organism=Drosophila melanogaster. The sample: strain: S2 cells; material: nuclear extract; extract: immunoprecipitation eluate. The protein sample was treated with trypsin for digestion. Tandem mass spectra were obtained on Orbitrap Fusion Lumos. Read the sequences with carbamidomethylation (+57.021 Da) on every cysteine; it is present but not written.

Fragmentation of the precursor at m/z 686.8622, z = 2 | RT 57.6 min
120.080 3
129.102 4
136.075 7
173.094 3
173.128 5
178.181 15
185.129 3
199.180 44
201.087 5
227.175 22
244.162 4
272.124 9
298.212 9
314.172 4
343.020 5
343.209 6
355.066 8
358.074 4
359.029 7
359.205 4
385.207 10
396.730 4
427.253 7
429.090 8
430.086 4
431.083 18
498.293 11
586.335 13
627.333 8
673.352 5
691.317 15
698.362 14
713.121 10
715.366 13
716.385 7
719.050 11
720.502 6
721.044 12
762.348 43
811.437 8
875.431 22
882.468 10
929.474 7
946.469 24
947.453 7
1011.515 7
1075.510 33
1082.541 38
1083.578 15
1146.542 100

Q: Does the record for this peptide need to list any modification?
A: Yes. What should be reported: oxidation on M10.

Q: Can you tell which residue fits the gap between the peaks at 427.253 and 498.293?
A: The gap is 71.040, which matches alanine (A), residue mass 71.037.

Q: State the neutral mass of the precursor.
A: By the relation M = (m/z − 1.00728) × 2, M is 1371.710 Da.

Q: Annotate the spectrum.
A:
120.080: imm(F)
129.102: y_1-H2O
136.075: imm(Y)
185.129: internal-IA
199.180: a_2
201.087: internal-AE
227.175: b_2
272.124: internal-AEA
298.212: b_3
314.172: internal-IAE
385.207: internal-IAEA
427.253: b_4
498.293: b_5
691.317: y_5
762.348: y_6
811.437: y_7-CH4SO
875.431: y_7
882.468: y_8-CH4SO
946.469: y_8
1011.515: y_9-CH4SO
1075.510: y_9
1146.542: y_10

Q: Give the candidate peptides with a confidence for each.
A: IIAEALASFM[Oxidation]YK 99%

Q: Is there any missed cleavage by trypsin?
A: No.

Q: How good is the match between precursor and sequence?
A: Expected m/z 686.8627; deviation -0.7 ppm.